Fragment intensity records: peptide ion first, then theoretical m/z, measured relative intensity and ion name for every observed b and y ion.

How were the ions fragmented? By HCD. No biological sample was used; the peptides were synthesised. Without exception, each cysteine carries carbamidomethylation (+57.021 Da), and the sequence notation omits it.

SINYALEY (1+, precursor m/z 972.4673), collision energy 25
m/z 201.123 intensidad 0.09 b2
m/z 311.124 intensidad 0.09 y2
m/z 315.166 intensidad 0.76 b3
m/z 424.208 intensidad 0.10 y3
m/z 478.230 intensidad 0.59 b4
m/z 495.245 intensidad 0.08 y4
m/z 549.267 intensidad 1.00 b5
m/z 658.308 intensidad 0.10 y5
m/z 662.351 intensidad 0.48 b6
m/z 772.351 intensidad 0.06 y6
m/z 791.393 intensidad 0.40 b7

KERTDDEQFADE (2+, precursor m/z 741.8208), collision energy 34
m/z 148.060 intensidad 0.53 y1
m/z 263.087 intensidad 0.93 y2
m/z 373.177 intensidad 0.21 b6²⁺
m/z 414.246 intensidad 0.09 b3
m/z 437.699 intensidad 0.22 b7²⁺
m/z 481.193 intensidad 0.10 y4
m/z 501.728 intensidad 1.00 b8²⁺
m/z 515.294 intensidad 0.02 b4
m/z 575.262 intensidad 0.54 b9²⁺
m/z 609.251 intensidad 0.02 y5
m/z 610.781 intensidad 0.30 b10²⁺
m/z 630.321 intensidad 0.23 b5
m/z 668.294 intensidad 0.42 b11²⁺
m/z 745.348 intensidad 0.51 b6
m/z 874.390 intensidad 0.37 b7
m/z 1002.449 intensidad 0.59 b8
m/z 1149.517 intensidad 0.17 b9
m/z 1220.554 intensidad 0.11 b10
m/z 1225.497 intensidad 0.02 y10
m/z 1335.581 intensidad 0.03 b11
m/z 1354.539 intensidad 0.01 y11

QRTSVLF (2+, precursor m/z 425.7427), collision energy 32
m/z 166.086 intensidad 0.58 y1
m/z 237.127 intensidad 0.01 b4²⁺
m/z 279.170 intensidad 0.10 y2
m/z 285.167 intensidad 0.04 b2
m/z 386.215 intensidad 0.01 b3
m/z 473.247 intensidad 0.25 b4
m/z 572.315 intensidad 1.00 b5
m/z 685.399 intensidad 0.38 b6

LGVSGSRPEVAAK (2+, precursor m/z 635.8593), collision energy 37
m/z 147.113 intensidad 0.63 y1
m/z 171.113 intensidad 0.28 b2
m/z 218.150 intensidad 0.43 y2
m/z 270.181 intensidad 0.09 b3
m/z 289.187 intensidad 0.22 y3
m/z 357.213 intensidad 0.02 b4
m/z 388.255 intensidad 0.10 y4
m/z 442.235 intensidad 0.04 b9²⁺
m/z 491.769 intensidad 0.04 b10²⁺
m/z 501.267 intensidad 0.10 b6
m/z 550.807 intensidad 0.13 y11²⁺
m/z 579.317 intensidad 0.27 y12²⁺
m/z 614.351 intensidad 0.07 y6
m/z 657.368 intensidad 0.13 b7
m/z 754.421 intensidad 0.02 b8
m/z 857.484 intensidad 0.06 y8
m/z 883.463 intensidad 0.55 b9
m/z 914.505 intensidad 0.29 y9
m/z 982.532 intensidad 0.24 b10
m/z 1001.537 intensidad 1.00 y10
m/z 1053.569 intensidad 0.45 b11
m/z 1100.606 intensidad 0.15 y11
m/z 1124.606 intensidad 0.31 b12
m/z 1157.627 intensidad 0.32 y12

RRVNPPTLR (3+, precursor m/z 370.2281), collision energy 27
m/z 175.119 intensidad 0.50 y1
m/z 292.182 intensidad 0.50 y5²⁺
m/z 411.241 intensidad 0.75 b7²⁺
m/z 467.783 intensidad 0.50 b8²⁺
m/z 476.788 intensidad 0.25 y8²⁺
m/z 486.303 intensidad 1.00 y4
m/z 583.356 intensidad 0.50 y5

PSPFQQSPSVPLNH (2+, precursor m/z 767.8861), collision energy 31
m/z 156.077 intensidad 0.75 y1
m/z 185.092 intensidad 0.12 b2
m/z 270.120 intensidad 0.33 y2
m/z 383.204 intensidad 0.05 y3
m/z 429.213 intensidad 0.07 b4
m/z 480.257 intensidad 1.00 y4
m/z 557.272 intensidad 0.09 b5
m/z 675.844 intensidad 0.44 y12²⁺
m/z 685.330 intensidad 0.12 b6
m/z 719.360 intensidad 0.05 y13²⁺
m/z 763.410 intensidad 0.33 y7
m/z 772.362 intensidad 0.15 b7
m/z 850.442 intensidad 0.22 y8
m/z 978.500 intensidad 0.12 y9
m/z 1055.516 intensidad 0.10 b10
m/z 1265.652 intensidad 0.04 b12

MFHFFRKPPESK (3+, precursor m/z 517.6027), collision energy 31
m/z 147.113 intensidad 0.66 y1
m/z 234.145 intensidad 0.40 y2
m/z 279.116 intensidad 0.07 b2
m/z 279.150 intensidad 0.05 y5²⁺
m/z 343.198 intensidad 0.10 y6²⁺
m/z 363.187 intensidad 0.27 y3
m/z 416.175 intensidad 0.18 b3
m/z 421.248 intensidad 0.03 y7²⁺
m/z 433.710 intensidad 0.02 b6²⁺
m/z 460.240 intensidad 0.06 y4
m/z 494.782 intensidad 0.41 y8²⁺
m/z 497.758 intensidad 0.04 b7²⁺
m/z 546.284 intensidad 0.05 b8²⁺
m/z 557.293 intensidad 0.48 y5
m/z 563.244 intensidad 0.02 b4
m/z 568.317 intensidad 0.72 y9²⁺
m/z 594.810 intensidad 0.02 b9²⁺
m/z 636.846 intensidad 1.00 y10²⁺
m/z 659.332 intensidad 0.13 b10²⁺
m/z 685.388 intensidad 0.39 y6
m/z 702.848 intensidad 0.05 b11²⁺
m/z 710.312 intensidad 0.03 b5
m/z 710.380 intensidad 0.54 y11²⁺
m/z 841.489 intensidad 0.15 y7
m/z 866.413 intensidad 0.01 b6
m/z 988.557 intensidad 0.25 y8
m/z 994.508 intensidad 0.04 b7
m/z 1135.626 intensidad 0.07 y9

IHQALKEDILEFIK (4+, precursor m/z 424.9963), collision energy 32
m/z 147.113 intensidad 0.68 y1
m/z 204.136 intensidad 0.04 y3²⁺
m/z 251.150 intensidad 0.89 b2
m/z 260.197 intensidad 0.44 y2
m/z 312.503 intensidad 0.02 b8³⁺
m/z 325.200 intensidad 0.04 y5²⁺
m/z 346.216 intensidad 0.02 b6²⁺
m/z 379.209 intensidad 0.28 b3
m/z 407.265 intensidad 0.46 y3
m/z 410.737 intensidad 0.11 b7²⁺
m/z 450.246 intensidad 0.41 b4
m/z 468.251 intensidad 1.00 b8²⁺
m/z 524.793 intensidad 0.22 b9²⁺
m/z 536.308 intensidad 0.83 y4
m/z 563.330 intensidad 0.40 b5
m/z 649.392 intensidad 0.16 y5
m/z 691.425 intensidad 0.06 b6
m/z 820.468 intensidad 0.05 b7
m/z 935.495 intensidad 0.17 b8
m/z 1048.579 intensidad 0.03 b9

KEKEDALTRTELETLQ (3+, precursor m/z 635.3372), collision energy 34
m/z 147.076 intensidad 1.00 y1
m/z 258.145 intensidad 0.05 b2
m/z 260.160 intensidad 0.16 y2
m/z 386.240 intensidad 0.04 b3
m/z 515.282 intensidad 0.03 b4
m/z 536.293 intensidad 0.02 b9²⁺
m/z 586.817 intensidad 0.02 b10²⁺
m/z 630.309 intensidad 0.05 b5
m/z 637.851 intensidad 0.02 y11²⁺
m/z 651.338 intensidad 0.20 b11²⁺
m/z 701.346 intensidad 0.03 b6
m/z 707.880 intensidad 0.19 b12²⁺
m/z 772.402 intensidad 0.40 b13²⁺
m/z 814.430 intensidad 0.40 b7
m/z 822.926 intensidad 0.45 b14²⁺
m/z 823.933 intensidad 0.09 y14²⁺
m/z 879.468 intensidad 0.16 b15²⁺